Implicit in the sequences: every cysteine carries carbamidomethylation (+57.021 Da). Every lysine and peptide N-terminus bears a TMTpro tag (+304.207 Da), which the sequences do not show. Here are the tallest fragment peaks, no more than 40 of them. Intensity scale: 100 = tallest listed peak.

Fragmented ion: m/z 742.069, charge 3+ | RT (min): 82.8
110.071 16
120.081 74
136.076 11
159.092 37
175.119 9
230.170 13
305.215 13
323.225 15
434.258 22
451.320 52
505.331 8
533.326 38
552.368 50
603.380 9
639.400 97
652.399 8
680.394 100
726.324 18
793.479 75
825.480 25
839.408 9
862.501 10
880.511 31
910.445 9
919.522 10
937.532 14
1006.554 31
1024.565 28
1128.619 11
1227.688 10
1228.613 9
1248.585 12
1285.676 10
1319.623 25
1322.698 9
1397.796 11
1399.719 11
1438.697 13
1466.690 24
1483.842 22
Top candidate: EVFISGSFNNWSTK
ID confidence: confident
Calculated monoisotopic mass: 2223.1821 Da
Explained intensity: 75%
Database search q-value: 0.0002
Measured neutral mass: 2223.185 Da
Residues the ladder does not order: F8-N9
What each peak is: b3 680.394 | y3 639.400 | b4 793.479 | Imm-F 120.081 | y1 451.320 | y2 552.368 | b2 533.326 | Imm-W 159.092 | b5 880.511 | b7-H2O 1006.554 | b7 1024.565 | y4 825.480 | b1 434.258 | b6 937.532 | cleaved tag 305.215 | b10 1399.719 | b5-H2O 862.501 | b9 1285.676 | b6-H2O 919.522 | a3 652.399 | a2 505.331

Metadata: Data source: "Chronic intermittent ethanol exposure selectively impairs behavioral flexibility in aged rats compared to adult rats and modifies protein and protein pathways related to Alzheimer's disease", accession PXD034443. The sample was sourced from Rattus norvegicus. The sample: material: hippocampus; time: young adult (8 weeks old at start); tmt mix: ethanol gavage and water gavage rats; fraction: 14. Digestion was done with trypsin. The mass spectrometer was Q Exactive HF.